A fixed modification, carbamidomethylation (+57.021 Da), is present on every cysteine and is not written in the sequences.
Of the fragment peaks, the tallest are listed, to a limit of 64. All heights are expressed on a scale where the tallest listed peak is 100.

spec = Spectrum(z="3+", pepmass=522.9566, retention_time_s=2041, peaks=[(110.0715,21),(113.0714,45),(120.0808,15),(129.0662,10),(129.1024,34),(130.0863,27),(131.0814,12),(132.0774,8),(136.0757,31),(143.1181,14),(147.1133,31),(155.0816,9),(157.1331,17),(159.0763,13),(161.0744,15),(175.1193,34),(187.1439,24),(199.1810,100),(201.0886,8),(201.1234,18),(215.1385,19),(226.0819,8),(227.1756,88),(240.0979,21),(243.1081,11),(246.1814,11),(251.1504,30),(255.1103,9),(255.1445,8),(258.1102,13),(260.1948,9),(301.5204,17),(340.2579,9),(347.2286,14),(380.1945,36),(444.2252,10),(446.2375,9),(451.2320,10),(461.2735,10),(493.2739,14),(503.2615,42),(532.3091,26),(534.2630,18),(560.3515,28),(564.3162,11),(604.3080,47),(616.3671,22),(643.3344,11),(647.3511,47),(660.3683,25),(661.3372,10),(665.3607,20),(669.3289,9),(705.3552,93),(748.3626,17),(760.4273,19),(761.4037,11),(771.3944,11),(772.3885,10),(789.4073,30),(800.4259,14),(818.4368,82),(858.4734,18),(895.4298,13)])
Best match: IHEIATIEQANSIK
Posterior probability: 99%
Close rivals: none
Elemental formula: C68H115N19O23 | Mass error: +4.2 ppm | Bonds covered: 12 of 13 | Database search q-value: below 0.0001 | Taxon: Streptomyces peucetius | Precursor neutral mass: 1565.848 Da
Interpreted peaks: y1 = 147.1133; y2 = 260.1948; y3 = 347.2286; y4 = 461.2735; y5 = 532.3091; y6 = 660.3683; y7 = 789.4073; b2 = 251.1504; b3 = 380.1945; b4 = 493.2739; b5 = 564.3162; b6 = 665.3607; y1-18 = 129.1024; y1-17 = 130.0863; y6-17 = 643.3344; y7-18 = 771.3944; y7-17 = 772.3885; b6-18 = 647.3511; b7-18 = 760.4273; internal HEIA = 451.2320; imm. H = 110.0715

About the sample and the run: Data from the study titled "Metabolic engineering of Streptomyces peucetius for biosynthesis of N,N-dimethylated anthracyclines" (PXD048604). The biological source of the sample is Streptomyces peucetius subsp. caesius. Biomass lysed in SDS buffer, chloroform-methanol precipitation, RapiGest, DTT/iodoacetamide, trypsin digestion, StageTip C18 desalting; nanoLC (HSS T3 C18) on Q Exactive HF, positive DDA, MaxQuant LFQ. For digestion, trypsin was used. The fragmentation method was HCD, and the measurements were made on Q Exactive HF.